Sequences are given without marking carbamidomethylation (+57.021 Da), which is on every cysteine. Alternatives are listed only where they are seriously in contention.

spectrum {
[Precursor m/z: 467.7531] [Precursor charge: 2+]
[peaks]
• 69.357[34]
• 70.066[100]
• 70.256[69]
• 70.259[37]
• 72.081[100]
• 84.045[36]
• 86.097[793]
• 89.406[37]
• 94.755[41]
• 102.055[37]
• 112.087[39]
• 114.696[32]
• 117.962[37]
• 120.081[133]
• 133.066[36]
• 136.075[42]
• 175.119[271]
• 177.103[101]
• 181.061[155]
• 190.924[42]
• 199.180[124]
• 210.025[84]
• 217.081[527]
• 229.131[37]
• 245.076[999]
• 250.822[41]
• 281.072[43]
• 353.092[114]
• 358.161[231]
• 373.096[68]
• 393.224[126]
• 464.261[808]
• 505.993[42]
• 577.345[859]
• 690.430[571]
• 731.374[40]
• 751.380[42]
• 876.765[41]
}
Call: DELLAFAR
Match probability: 0.99
Chemical formula: C42H67N11O13
Intensity explained: 78%
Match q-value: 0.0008
Observed mass: 933.492 Da
Assigned peaks: y1 at 175.119, y3 at 393.224, y4 at 464.261, y5 at 577.345, y6 at 690.430, b2 at 245.076, b3 at 358.161, y2-NH3 at 229.131, a2 at 217.081, immonium E-H2O at 84.045, immonium L/I at 86.097, immonium E at 102.055, immonium R-NH3 at 112.087, immonium F at 120.081

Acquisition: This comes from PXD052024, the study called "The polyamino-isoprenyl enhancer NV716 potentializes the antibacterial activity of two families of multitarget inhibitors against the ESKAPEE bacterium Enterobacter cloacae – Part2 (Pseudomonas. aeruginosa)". This one is from Pseudomonas aeruginosa BWHPSA046. Experimental condition: strain: PAO1; material: total cell lysate; extract: streptavidin enrichment of desthiobiotin-clicked proteins. Protein cleavage by trypsin. Instrument: Q Exactive Plus. Fragments with a clear isotope pattern were recalculated as singly charged ions.